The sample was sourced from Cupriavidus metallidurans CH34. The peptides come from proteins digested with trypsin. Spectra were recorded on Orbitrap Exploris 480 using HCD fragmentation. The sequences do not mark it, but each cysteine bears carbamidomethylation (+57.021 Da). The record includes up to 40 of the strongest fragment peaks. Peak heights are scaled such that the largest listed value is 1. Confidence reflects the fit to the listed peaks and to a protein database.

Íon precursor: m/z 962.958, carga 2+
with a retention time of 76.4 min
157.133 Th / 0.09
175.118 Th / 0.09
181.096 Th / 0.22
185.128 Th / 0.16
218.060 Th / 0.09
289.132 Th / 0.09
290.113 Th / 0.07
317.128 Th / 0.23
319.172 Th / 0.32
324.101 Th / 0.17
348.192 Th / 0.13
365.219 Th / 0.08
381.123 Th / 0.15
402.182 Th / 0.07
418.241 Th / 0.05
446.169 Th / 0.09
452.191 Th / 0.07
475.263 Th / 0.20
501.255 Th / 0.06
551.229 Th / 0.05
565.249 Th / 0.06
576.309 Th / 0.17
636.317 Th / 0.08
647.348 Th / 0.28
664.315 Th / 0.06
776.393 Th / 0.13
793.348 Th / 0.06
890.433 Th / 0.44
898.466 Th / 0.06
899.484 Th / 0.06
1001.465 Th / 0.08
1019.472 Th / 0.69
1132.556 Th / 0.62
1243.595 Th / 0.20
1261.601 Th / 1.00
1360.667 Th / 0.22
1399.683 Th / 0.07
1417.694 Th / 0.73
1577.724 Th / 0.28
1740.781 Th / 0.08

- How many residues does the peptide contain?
  Number of residues: 18.

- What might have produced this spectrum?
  {"LAYCGVELENEATGVGSR": "99%"}

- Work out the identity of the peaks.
  175.12 → y1
319.17 → y3
418.24 → y4
475.26 → y5
576.31 → y6
647.35 → y7
776.39 → y8
890.43 → y9
1019.47 → y10
1132.56 → y11
1261.60 → y12
1360.67 → y13
1417.69 → y14
1577.72 → y15
1740.78 → y16
185.13 → b2
348.19 → b3
565.25 → b5
664.32 → b6
793.35 → b7
1001.47 → y10-H2O
1243.60 → y12-H2O
1399.68 → y14-H2O
157.13 → a2
636.32 → a6
218.06 → int CG
317.13 → int CGV
324.10 → int YC
381.12 → int YCG
446.17 → int CGVE

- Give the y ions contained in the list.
  y1, y3, y4, y5, y6, y7, y8, y9, y10, y11, y12, y13, y14, y15 and y16.

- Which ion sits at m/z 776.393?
  m/z 776.393 is labelled y8, which refers to the last 8 residues (EATGVGSR), charge 1+.

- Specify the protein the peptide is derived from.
  Beta sliding clamp (dnaN, Q1LSI8), residues 178 to 195.

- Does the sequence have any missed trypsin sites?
  There are none.